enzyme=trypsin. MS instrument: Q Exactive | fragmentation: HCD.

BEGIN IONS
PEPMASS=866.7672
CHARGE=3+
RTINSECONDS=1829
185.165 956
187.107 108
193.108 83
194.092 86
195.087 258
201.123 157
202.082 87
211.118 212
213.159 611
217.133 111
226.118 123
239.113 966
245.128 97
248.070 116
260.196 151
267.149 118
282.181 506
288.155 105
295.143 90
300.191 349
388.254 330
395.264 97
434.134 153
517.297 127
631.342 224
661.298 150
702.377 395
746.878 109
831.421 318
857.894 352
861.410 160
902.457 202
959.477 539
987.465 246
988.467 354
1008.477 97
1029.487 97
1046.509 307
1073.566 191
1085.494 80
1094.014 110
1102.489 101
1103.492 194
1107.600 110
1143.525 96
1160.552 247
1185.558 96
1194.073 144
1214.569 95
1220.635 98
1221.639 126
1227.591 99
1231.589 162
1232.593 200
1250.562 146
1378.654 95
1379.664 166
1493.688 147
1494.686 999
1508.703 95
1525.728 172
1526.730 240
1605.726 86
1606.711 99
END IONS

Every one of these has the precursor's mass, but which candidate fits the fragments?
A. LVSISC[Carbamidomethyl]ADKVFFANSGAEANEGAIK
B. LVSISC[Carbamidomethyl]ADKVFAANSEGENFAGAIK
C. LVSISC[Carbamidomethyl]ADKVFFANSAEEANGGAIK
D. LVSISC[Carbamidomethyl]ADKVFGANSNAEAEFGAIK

Option A, LVSISC[Carbamidomethyl]ADKVFFANSGAEANEGAIK. Per candidate, the matched b and y ions number 17 for A, 8 for B, 12 for C and 8 for D.

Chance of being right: 99%
Explained peaks:
| m/z | ion |
|---|---|
| 260.20 | y2 |
| 388.25 | y4 |
| 517.30 | y5 |
| 631.34 | y6 |
| 702.38 | y7 |
| 831.42 | y8 |
| 902.46 | y9 |
| 959.48 | y10 |
| 1046.51 | y11 |
| 1160.55 | y12 |
| 1231.59 | y13 |
| 1378.65 | y14 |
| 1525.73 | y15 |
| 213.16 | b2 |
| 300.19 | b3 |
| 1073.57 | b10 |
| 1220.64 | b11 |
| 1029.49 | y11-NH3 |
| 1143.53 | y12-NH3 |
| 1214.57 | y13-NH3 |
| 1508.70 | y15-NH3 |
| 282.18 | b3-H2O |
| 395.26 | b4-H2O |
| 185.17 | a2 |
| 187.11 | int(VS) |
| 201.12 | int(SI) |
| 202.08 | int(NS) |
| 248.07 | int(SC[Carbamidomethyl]) |
| 267.15 | int(FF-CO) |
| 288.16 | int(SIS) |
| 295.14 | int(FF) |
| 434.13 | int(SC[Carbamidomethyl]AD) |
| 1221.64 | b11 isotope |
| 1232.59 | y13 isotope |
| 1526.73 | y15 isotope |